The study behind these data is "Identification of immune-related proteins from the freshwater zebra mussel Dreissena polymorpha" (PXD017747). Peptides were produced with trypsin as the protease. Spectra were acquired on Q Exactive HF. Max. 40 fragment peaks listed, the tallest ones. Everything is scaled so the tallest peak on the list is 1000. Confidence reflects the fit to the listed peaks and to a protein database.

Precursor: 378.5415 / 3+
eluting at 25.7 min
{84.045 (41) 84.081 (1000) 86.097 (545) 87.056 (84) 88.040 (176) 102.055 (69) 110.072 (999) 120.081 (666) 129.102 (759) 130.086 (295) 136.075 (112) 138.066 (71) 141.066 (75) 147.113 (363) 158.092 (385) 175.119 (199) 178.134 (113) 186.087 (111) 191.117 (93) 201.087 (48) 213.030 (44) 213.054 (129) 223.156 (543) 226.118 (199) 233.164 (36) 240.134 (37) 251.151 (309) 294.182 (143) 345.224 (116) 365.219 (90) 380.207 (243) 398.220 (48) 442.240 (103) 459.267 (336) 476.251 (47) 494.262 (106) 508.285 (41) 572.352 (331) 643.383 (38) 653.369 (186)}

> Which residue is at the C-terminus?
K (lysine).

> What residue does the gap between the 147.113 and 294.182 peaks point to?
gap=147.069; residue=phenylalanine (F); residue mass=147.068

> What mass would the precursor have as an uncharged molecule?
1132.603 Da, obtained as 3 × (m/z − 1.00728).

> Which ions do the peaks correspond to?
84.081 [K-NH3 immonium]; 110.072 [H immonium]; 129.102 [y_1-H2O]; 120.081 [F immonium]; 86.097 [L/I immonium]; 223.156 [a_2]; 147.113 [y_1]; 251.151 [b_2]; 130.086 [y_1-NH3]; 380.207 [b_3-H2O]; 294.182 [y_2]; 494.262 [y_4]; 442.240 [y_7++]; 365.219 [y_3]; 87.056 [N immonium]; 102.055 [E immonium]; 398.220 [b_3]; 201.087 [internal-EA]; 476.251 [y_4-H2O]; 84.045 [E-H2O immonium]

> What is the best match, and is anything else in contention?
HIFNKEAFK (0.99)

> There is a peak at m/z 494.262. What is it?
Ion: y_4. m/z: 494.262. Corresponds to the last 4 residues (EAFK), charge 1+.

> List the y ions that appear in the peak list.
y1, y2, y3, y4 and y7.

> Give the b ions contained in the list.
b2 and b3.

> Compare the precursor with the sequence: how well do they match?
Calculation gives m/z 378.5416, hence an error of -0.2 ppm.